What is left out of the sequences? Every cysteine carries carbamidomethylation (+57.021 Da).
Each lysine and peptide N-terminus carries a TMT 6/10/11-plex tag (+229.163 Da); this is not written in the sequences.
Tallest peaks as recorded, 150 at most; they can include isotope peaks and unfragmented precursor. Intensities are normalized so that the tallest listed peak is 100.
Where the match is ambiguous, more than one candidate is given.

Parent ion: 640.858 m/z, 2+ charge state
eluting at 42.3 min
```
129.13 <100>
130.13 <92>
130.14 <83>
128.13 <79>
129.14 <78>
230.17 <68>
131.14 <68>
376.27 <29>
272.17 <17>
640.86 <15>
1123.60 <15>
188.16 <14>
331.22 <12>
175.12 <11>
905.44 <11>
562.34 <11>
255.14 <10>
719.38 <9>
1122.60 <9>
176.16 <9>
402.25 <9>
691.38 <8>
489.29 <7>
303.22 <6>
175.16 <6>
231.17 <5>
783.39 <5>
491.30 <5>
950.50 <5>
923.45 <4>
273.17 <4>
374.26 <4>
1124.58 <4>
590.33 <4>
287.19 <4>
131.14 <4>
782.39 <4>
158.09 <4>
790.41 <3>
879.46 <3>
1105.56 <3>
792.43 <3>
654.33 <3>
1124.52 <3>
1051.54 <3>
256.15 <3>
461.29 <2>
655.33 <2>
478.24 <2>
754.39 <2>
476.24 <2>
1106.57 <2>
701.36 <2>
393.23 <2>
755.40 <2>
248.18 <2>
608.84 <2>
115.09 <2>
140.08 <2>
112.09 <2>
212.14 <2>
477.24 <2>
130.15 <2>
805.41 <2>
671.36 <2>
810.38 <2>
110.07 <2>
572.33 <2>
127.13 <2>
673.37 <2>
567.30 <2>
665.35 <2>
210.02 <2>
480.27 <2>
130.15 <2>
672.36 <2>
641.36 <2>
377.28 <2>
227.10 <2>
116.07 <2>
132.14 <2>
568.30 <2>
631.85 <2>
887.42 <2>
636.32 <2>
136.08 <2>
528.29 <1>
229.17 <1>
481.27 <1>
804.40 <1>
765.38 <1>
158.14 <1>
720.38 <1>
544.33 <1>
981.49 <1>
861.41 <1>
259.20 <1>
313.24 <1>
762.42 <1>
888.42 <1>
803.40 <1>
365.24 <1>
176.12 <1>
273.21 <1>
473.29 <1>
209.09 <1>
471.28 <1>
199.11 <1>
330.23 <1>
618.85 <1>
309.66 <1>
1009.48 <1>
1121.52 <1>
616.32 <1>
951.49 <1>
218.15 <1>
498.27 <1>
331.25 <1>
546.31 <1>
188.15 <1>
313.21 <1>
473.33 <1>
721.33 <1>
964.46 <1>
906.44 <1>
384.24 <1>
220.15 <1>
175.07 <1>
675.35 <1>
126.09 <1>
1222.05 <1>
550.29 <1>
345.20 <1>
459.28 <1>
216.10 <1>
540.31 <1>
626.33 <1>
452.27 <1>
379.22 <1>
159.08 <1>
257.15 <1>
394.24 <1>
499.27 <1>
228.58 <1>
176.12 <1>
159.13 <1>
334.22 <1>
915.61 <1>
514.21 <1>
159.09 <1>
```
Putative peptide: TASTEADK
Probability correct: 99%
Next best: none found
PTMs: only the fixed ones
Intensity explained: 74%
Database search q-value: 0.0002
Source protein: Thimet oligopeptidase (THOP1, P52888)
Residues: 96-103
Observed mass: 1279.701 Da
Explained peaks: 129.13 tag reporter; 130.13 tag reporter; 130.14 tag reporter; 128.13 tag reporter; 129.14 tag reporter; 230.17 intact tag; 131.14 tag reporter; 376.27 y1; 331.22 b1; 905.44 b7; 562.34 y3; 719.38 b5; 402.25 b2; 691.38 y4; 489.29 b3; 303.22 a1; 231.17 intact tag 13C; 491.30 y2; 950.50 y7; 374.26 a2; 590.33 b4; 131.14 tag reporter; 790.41 b6; 879.46 y6; 792.43 y5; 461.29 a3; 701.36 b5-18; 130.15 tag reporter; 572.33 b4-18; 127.13 tag reporter; 673.37 y4-18; 130.15 tag reporter; 377.28 y1 13C; 132.14 tag reporter 13C; 631.85 p-18(2+); 887.42 b7-18; 720.38 b5 13C; 544.33 y3-18; 762.42 a6; 473.29 y2-18; 471.28 b3-18; 906.44 b7 13C; 384.24 b2-18

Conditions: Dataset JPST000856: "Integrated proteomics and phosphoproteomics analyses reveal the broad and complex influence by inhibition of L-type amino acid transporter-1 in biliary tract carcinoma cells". The sample derives from Homo sapiens. Protein digestion was performed with trypsin. The experiment used Q Exactive as its mass spectrometer.